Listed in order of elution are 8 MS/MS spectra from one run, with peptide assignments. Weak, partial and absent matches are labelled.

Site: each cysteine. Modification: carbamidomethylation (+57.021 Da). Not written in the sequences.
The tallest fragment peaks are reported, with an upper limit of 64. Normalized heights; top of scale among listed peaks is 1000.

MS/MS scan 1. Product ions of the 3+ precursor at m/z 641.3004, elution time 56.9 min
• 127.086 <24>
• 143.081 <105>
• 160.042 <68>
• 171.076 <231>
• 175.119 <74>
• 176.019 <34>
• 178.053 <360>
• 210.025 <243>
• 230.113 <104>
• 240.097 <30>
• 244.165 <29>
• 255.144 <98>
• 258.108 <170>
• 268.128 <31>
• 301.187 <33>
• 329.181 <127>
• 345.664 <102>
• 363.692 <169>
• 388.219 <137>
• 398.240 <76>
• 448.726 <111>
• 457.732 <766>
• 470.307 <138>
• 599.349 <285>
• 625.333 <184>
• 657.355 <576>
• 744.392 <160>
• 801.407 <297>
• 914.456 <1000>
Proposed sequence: DGPP[+15.9949]GPAGNTGAP[+15.9949]GSP[+15.9949]GVSGPK
P(correct): 35%
Other contenders: anything else - 65%
Explained peaks:
- y10, 914.456
- y10^2+, 457.732
- y7, 657.355
- y9, 801.407
- int P[+15.9949]G, 171.076
- int P[+15.9949]GS, 258.108
- y8-18^2+, 363.692
- y8, 744.392
- y4, 388.219
- y7^2+, 329.181
- y10-18^2+, 448.726
- int P[+15.9949]G-28, 143.081
- int TGA, 230.113
- y3, 301.187
- int GPP[+15.9949], 268.128
- int P[+15.9949]GS-18, 240.097
- y2, 244.165

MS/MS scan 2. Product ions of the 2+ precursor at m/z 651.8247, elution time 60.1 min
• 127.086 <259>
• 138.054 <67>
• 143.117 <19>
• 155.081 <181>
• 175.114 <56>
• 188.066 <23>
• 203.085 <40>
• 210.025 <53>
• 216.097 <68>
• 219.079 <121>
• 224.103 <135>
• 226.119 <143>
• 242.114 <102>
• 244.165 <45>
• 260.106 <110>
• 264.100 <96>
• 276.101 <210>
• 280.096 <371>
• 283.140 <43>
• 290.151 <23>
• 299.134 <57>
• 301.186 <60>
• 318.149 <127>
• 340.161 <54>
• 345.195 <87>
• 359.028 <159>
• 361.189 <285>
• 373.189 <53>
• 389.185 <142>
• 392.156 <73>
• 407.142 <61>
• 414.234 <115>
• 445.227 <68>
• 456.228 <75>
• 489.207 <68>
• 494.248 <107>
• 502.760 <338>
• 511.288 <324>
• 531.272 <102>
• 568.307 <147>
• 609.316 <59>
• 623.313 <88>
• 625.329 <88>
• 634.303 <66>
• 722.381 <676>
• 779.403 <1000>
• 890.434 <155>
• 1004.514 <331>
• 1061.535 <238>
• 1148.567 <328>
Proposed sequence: GPSGPQGPGGPP[+15.9949]GPK
P(correct): 75%
Other contenders: anything else - 25%
Explained peaks:
- y9, 779.403
- y8, 722.381
- y11^2+, 502.760
- y11, 1004.514
- y13, 1148.567
- y5, 511.288
- a2, 127.086
- y12, 1061.535
- b2, 155.081
- y10-17, 890.434
- y6, 568.307
- int PQ, 226.119
- b3-18, 224.103
- y4, 414.234
- y11-17^2+, 494.248
- b3, 242.114
- y12^2+, 531.272
- y14^2+, 623.313
- y7, 625.329
- y3, 301.186
- b4, 299.134
- int GPQG, 340.161
- y2, 244.165
- int GPQ, 283.140

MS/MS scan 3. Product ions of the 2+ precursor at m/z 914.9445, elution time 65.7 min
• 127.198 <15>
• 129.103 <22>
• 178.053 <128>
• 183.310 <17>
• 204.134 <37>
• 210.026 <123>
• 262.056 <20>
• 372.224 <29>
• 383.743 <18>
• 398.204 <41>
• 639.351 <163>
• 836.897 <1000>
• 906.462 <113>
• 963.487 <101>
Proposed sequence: VGP[+15.9949]P[+15.9949]GPSGNAGPP[+15.9949]GPP[+15.9949]GPAGK
P(correct): 15%
Other contenders: VGPP[+15.9949]GP[+15.9949]SGNAGPP[+15.9949]GPP[+15.9949]GPAGK - 15%; anything else - 70%
Explained peaks (best match):
- y19^2+, 836.897
- y7, 639.351
- y10, 906.462
- y11, 963.487
- y2, 204.134
- y4, 372.224
- a2, 129.103

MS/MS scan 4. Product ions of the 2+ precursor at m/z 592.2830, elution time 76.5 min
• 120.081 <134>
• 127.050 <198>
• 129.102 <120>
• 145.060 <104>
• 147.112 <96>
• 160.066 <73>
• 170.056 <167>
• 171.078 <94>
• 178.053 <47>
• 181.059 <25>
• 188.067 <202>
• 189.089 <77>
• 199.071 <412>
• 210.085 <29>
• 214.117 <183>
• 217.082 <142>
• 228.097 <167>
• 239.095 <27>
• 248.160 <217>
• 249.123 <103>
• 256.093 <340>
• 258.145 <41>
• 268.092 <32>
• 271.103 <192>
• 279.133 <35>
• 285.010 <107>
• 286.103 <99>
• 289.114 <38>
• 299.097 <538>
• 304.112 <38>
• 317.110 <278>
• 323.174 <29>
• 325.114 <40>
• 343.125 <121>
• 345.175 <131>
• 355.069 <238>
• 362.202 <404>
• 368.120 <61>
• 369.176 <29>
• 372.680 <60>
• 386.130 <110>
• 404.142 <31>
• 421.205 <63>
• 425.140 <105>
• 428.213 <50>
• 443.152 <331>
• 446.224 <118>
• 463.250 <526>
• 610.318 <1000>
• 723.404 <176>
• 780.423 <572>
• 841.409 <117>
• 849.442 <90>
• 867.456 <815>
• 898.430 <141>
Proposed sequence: [+43.0058]-GSESGIFTNTK
P(correct): 90%
Explained peaks:
- y5, 610.318
- y8, 867.456
- y7, 780.423
- b3-18, 299.097
- y4, 463.250
- int SE-18, 199.071
- y3, 362.202
- b5-18, 443.152
- b3, 317.110
- y2, 248.160
- b2, 188.067
- int SG-18, 127.050
- y6, 723.404
- b2-18, 170.056
- int SE, 217.082
- immonium F, 120.081
- y3-17, 345.175
- y1-18, 129.102
- y4-17, 446.224
- b4-18, 386.130
- int SG, 145.060
- int FT, 249.123
- int SES-18, 286.103
- y1, 147.112
- y8-18, 849.442
- int SGI, 258.145
- a3, 289.114
- int SES, 304.112
- b4, 404.142

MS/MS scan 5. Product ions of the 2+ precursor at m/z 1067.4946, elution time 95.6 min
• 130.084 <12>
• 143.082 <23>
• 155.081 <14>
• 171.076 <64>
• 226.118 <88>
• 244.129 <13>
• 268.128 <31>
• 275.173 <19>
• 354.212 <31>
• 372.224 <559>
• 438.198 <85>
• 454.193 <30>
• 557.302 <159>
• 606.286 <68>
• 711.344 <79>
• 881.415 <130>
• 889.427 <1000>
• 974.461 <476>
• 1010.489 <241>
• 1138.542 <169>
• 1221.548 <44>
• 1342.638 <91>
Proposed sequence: GEP[+15.9949]GPP[+15.9949]GPAGFAGPP[+15.9949]GADGQPGAK
P(correct): 35%
Other contenders: anything else - 65%
Explained peaks:
- y20^2+, 889.427
- y4, 372.224
- y22^2+, 974.461
- y11, 1010.489
- y13, 1138.542
- y6, 557.302
- y15, 1342.638
- int QP, 226.118
- int P[+15.9949]GPP[+15.9949]G, 438.198
- int P[+15.9949]G, 171.076
- b14, 1221.548
- int P[+15.9949]GP, 268.128
- y4-18, 354.212
- b5, 454.193
- int P[+15.9949]G-28, 143.082
- y3, 275.173
- int GP, 155.081
- y1-17, 130.084

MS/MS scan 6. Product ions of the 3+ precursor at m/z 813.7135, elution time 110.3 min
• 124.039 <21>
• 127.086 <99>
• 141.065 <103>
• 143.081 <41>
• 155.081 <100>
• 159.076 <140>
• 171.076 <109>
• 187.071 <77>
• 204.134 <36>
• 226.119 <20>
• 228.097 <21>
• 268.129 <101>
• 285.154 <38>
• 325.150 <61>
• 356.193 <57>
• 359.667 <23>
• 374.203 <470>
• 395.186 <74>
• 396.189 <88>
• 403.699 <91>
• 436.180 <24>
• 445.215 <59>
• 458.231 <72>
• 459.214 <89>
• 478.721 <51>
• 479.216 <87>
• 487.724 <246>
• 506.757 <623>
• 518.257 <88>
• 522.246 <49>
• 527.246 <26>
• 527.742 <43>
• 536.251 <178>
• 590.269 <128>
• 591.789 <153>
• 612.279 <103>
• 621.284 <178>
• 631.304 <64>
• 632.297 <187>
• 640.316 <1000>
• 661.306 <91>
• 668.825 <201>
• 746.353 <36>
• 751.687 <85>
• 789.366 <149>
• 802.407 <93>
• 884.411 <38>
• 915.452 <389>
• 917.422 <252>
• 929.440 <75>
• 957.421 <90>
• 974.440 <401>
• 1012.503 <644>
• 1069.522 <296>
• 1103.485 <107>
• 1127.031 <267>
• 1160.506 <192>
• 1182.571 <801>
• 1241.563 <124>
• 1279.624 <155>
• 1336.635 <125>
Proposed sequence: GEP[+15.9949]GPQGHAGAQGPP[+15.9949]GPP[+15.9949]GINGSP[+15.9949]GGK
P(correct): 70%
Other contenders: anything else - 30%
Explained peaks:
- y14^2+, 640.316
- y13, 1182.571
- y11, 1012.503
- y11^2+, 506.757
- y4, 374.203
- y10, 915.452
- y12, 1069.522
- y25^2+, 1127.031
- y15^2+, 668.825
- b13, 1160.506
- y7, 632.297
- y14, 1279.624
- y13^2+, 591.789
- a2, 159.076
- int P[+15.9949]GPQGH, 590.269
- y15, 1336.635
- int P[+15.9949]G, 171.076
- b12, 1103.485
- int P[+15.9949]GP, 268.129
- int GP, 155.081
- int GP-28, 127.086
- y9, 802.407
- b11-18, 957.421
- y6, 518.257
- int P[+15.9949]GPQ, 396.189
- b11-18^2+, 479.216
- y25^3+, 751.687
- b2, 187.071
- y21^2+, 929.440
- y10^2+, 458.231
- y14-18^2+, 631.304
- int GPP[+15.9949]G, 325.150
- y4-18, 356.193
- int P[+15.9949]G-28, 143.081
- int GIN, 285.154
- y2, 204.134
- b5-18, 436.180
- int P[+15.9949]GG, 228.097
- int PQ, 226.119

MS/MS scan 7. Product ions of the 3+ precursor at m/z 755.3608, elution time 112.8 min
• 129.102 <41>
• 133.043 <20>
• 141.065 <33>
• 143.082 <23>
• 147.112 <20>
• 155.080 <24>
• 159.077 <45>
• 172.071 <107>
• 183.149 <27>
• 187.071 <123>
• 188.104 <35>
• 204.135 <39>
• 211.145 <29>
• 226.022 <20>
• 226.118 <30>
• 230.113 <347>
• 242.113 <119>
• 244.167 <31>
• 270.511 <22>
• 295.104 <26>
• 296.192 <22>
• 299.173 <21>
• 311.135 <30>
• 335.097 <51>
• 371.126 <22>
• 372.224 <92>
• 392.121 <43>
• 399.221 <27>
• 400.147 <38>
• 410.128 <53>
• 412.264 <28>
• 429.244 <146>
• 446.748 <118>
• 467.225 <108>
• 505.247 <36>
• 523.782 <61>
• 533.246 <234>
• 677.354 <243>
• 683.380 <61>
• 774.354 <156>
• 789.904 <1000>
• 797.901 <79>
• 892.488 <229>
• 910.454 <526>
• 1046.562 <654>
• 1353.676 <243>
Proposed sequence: GENGSP[+15.9949]GAPGAP[+15.9949]GHPGPP[+15.9949]GPVGPAGK
P(correct): 30%
Other contenders: anything else - 70%
Explained peaks:
- y18^2+, 789.904
- y12, 1046.562
- y21^2+, 910.454
- y15^2+, 677.354
- int PGAP[+15.9949]GH, 533.246
- y10, 892.488
- y5, 429.244
- b2, 187.071
- int P[+15.9949]GA, 242.113
- y10^2+, 446.748
- int P[+15.9949]GAPGA, 467.225
- int NG, 172.071
- y4, 372.224
- y12^2+, 523.782
- a2, 159.077
- y1-18, 129.102
- y2, 204.135
- int GAP, 226.118
- int PG, 155.080
- y1, 147.112

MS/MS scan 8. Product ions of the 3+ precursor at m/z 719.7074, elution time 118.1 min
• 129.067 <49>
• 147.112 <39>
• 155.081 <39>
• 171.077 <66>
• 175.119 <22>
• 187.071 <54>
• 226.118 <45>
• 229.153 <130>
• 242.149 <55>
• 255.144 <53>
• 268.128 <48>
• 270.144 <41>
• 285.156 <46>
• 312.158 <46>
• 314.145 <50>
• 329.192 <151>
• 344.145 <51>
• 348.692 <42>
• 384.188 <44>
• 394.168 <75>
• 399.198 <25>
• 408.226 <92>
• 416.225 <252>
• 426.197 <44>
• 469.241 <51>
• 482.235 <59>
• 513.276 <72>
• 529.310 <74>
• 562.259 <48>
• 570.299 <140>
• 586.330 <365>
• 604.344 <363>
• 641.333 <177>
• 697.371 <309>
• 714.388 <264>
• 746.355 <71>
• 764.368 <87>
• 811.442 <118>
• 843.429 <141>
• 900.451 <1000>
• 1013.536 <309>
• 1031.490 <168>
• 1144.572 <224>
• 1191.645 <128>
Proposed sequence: GAQGPAGPAGPP[+15.9949]GLIGEQGISGPR
P(correct): 70%
Other contenders: anything else - 30%
Explained peaks:
- y9, 900.451
- y6, 586.330
- y10, 1013.536
- y14^2+, 697.371
- y7, 714.388
- y4, 416.225
- b14, 1144.572
- b13, 1031.490
- y3, 329.192
- y8, 843.429
- b10, 764.368
- b5-17, 394.168
- y5, 529.310
- b10-18, 746.355
- int P[+15.9949]G, 171.077
- b6, 482.235
- int GE, 187.071
- y2-17, 255.144
- b4, 314.145
- b2, 129.067
- int GPP[+15.9949], 268.128
- y6-17^2+, 285.156
- int GPA, 226.118
- y7-18^2+, 348.692
- int GP, 155.081
- y4-17, 399.198
- y1, 175.119

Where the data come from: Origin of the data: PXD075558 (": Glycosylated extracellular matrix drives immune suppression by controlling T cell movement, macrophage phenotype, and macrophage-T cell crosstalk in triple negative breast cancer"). The sample was obtained from Homo sapiens. The proteins underwent trypsin digestion. The data come from Q Exactive.